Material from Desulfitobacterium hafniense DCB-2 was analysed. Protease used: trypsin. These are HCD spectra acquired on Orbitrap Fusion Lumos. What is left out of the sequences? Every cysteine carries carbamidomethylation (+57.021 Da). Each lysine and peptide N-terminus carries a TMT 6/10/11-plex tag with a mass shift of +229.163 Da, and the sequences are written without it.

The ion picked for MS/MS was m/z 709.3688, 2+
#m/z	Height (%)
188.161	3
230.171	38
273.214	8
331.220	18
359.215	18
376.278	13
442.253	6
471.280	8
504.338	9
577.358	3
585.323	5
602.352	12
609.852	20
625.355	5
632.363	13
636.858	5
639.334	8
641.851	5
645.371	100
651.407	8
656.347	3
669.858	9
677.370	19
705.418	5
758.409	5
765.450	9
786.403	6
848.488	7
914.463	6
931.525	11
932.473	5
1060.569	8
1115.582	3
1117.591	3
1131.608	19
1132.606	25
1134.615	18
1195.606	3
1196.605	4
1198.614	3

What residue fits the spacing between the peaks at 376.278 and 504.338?
Gap: 128.060 | Match: glutamine (Q) | Residue mass: 128.059

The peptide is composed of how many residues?
The peptide has 7 residues.

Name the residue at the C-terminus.
K = lysine.

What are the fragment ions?
376.278 y1+ +K | 504.338 y2+ +Q | 651.407 y3+ +F | 765.450 y4+ +N | 359.215 b1+ +E | 848.488 y5-CH4SO+ | 442.253 b2-CH4SO+ | 331.220 a1+ | 677.370 precursor-CH4SO++ | 230.171 cleaved tag

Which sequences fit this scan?
- EM[+15.9949]M[+15.9949]NFQK [very strong, 99%]

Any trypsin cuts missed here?
Zero missed sites.